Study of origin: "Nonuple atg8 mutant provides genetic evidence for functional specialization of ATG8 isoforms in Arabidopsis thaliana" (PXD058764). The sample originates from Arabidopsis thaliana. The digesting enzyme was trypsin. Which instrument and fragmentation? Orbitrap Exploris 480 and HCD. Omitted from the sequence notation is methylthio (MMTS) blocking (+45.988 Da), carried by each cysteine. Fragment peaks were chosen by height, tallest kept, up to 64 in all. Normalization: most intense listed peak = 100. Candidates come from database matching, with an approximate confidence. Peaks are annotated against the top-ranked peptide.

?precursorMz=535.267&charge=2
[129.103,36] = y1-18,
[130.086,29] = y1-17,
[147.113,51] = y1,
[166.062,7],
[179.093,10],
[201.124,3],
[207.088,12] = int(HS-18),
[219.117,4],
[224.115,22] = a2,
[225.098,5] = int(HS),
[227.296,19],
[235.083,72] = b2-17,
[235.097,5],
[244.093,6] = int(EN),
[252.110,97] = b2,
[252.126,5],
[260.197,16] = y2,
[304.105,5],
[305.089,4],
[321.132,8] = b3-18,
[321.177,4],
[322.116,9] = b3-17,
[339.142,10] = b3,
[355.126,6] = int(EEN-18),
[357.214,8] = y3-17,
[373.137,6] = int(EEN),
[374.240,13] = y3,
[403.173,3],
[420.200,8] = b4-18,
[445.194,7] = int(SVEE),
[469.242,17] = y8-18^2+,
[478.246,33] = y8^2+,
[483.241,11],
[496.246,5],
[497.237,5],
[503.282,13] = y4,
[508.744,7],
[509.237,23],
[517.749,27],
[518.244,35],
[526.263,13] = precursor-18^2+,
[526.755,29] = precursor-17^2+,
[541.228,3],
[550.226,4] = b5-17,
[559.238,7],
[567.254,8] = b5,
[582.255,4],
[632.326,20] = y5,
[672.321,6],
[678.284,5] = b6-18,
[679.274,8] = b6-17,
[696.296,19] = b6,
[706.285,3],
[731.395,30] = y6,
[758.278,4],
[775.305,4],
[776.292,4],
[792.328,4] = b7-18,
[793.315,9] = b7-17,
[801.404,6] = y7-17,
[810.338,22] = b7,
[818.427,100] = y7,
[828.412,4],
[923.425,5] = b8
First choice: NHSVEENLK (0.99)
Molecular formula: C44H72N14O17 | Monoisotopic mass: 1068.5200 Da | Matched intensity: 77% | Backbone bonds with an ion: 8 of 8 | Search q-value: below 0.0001 | Order taken from the database: none